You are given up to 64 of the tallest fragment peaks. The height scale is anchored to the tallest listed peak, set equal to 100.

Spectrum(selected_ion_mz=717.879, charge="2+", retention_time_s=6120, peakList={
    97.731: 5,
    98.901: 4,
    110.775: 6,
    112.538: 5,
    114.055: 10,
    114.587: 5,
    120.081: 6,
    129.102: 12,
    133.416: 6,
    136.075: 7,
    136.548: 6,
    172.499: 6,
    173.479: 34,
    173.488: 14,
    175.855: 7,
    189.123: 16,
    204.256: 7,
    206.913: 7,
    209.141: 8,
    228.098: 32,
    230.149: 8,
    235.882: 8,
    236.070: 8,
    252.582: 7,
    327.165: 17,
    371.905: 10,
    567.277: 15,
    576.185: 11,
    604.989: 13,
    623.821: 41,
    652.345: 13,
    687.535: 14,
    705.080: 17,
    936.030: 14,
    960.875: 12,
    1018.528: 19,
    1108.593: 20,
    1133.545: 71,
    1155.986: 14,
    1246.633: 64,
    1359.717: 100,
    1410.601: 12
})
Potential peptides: {"[+42.0106]-ANVADTKLYDILG": 0.99}
Elemental formula: C64H103N15O22
Bond coverage: 7 of 12
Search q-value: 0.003
Source protein: DnaJ homolog subfamily A member 2 (DNAJA2, O60884)
Position in protein: 2-14
Taxon: Homo sapiens
Order not fixed by the main ion series: A4-Y9
What each peak is: 114.06 is b1; 136.08 is imm Y; 189.12 is y2; 228.10 is b2; 230.15 is internal TK; 327.17 is b3; 567.28 is b10^2+; 623.82 is b11^2+; 652.35 is y12-H2O^2+; 1018.53 is b9; 1108.59 is y10; 1133.55 is b10; 1246.63 is b11; 1359.72 is b12

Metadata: Sample source (organism): Homo sapiens. Experimental condition: run type: fraction series; strain: SK-N-MC expressing HLA-A*02:01; material: cells; health: Ewing sarcoma; treatment: untreated; extract: HLA class I peptides (bb7.2 immunoprecipitation); fraction: 2. Digestion protocol: none (no protease). Acquired on Orbitrap Fusion.